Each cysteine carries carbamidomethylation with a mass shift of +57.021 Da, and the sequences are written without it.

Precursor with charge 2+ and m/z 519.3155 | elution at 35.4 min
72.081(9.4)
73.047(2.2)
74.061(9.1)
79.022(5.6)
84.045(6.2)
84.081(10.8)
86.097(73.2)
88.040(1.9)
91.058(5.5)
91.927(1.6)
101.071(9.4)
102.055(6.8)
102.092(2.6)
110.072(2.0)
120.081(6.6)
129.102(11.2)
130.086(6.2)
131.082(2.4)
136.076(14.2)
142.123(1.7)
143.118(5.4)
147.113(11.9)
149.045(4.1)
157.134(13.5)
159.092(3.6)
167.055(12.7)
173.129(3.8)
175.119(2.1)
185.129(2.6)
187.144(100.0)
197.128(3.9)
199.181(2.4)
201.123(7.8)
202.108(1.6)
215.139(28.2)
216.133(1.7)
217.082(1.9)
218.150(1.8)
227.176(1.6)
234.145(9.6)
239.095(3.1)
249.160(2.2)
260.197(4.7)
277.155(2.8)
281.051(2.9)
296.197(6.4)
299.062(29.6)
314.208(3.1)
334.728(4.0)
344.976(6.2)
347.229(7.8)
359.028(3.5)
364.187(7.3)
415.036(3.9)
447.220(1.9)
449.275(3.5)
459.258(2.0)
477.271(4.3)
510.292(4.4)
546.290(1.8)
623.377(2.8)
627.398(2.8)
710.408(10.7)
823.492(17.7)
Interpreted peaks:
  147.113 y1 +K
  234.145 y2 +S
  347.229 y3 +L
  510.292 y4 +Y
  623.377 y5 +L
  710.408 y6 +S
  823.492 y7 +L
  215.139 b2 +TL
  129.102 y1-H2O
  130.086 y1-NH3
  216.133 y2-H2O
  197.128 b2-H2O
  74.061 a1
  187.144 a2
  173.129 int. LS-CO
  199.181 int. LL-CO
  201.123 int. LS
  227.176 int. LL
  249.160 int. LY-CO
  277.155 int. LY
  296.197 int. LLS-H2O
  314.208 int. LLS
  364.187 int. SLY
  477.271 int. LSLY
  84.081 imm K-NH3
  86.097 imm L/I
  136.076 imm Y
Proposed sequence: TLLSLYLSK
Match confidence: 99%
Mods: none | Calculated monoisotopic mass: 1036.6168 Da | Precursor error: -0.4 ppm | Intensity explained: 67% | Bond coverage: 7 of 8 | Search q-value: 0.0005 | Species: Coprothermobacter proteolyticus | Neutral mass: 1036.616 Da | Order not fixed by the main ion series: T1-L2

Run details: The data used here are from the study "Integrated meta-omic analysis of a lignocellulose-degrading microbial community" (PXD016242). Experimental condition: organism: SEM1b microbial consortium (Ruminiclostridium thermocellum, Coprothermobacter proteolyticus, Methanothermobacter thermautotrophicus and others); material: cells from culture; medium: spruce cellulose medium; time: 13 h. The protein sample was treated with trypsin for digestion. Note that the data were acquired on Q Exactive with HCD fragmentation.